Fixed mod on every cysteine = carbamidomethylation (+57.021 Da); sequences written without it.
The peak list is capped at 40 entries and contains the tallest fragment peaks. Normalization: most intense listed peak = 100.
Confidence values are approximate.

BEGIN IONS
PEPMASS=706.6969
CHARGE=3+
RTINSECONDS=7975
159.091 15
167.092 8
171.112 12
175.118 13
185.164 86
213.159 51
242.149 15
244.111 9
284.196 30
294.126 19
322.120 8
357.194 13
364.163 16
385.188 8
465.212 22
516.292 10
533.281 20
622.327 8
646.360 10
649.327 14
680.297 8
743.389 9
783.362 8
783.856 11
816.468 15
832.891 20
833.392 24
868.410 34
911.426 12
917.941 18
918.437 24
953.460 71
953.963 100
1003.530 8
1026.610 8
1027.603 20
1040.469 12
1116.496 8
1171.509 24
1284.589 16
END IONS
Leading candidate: VIAVAVGSHIMEFDALTGCK 99%
Monoisotopic mass: 2117.0649 Da; Precursor error: +1.9 ppm; Explained intensity: 74%; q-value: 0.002; Precursor neutral mass: 2117.069 Da; Order taken from the database: V1-I2, G7-H9, F13-D14, A15-L16, G18-K20
Ions assigned: 364.163 is y3, 465.212 is y4, 649.327 is y6, 911.426 is y8, 1040.469 is y9, 1171.509 is y10, 1284.589 is y11, 783.362 is y14^2, 832.891 is y15^2, 868.410 is y16^2, 917.941 is y17^2, 953.460 is y18^2, 213.159 is b2, 284.196 is b3, 816.468 is b9-H2O, 185.164 is a2, 171.112 is internal AV, 242.149 is internal AVA, 833.392 is y15^2 13C, 918.437 is y17^2 13C, 953.963 is y18^2 13C

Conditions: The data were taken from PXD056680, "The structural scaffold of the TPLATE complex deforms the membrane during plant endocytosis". This sample is of Arabidopsis thaliana origin. Protease for the digest: trypsin.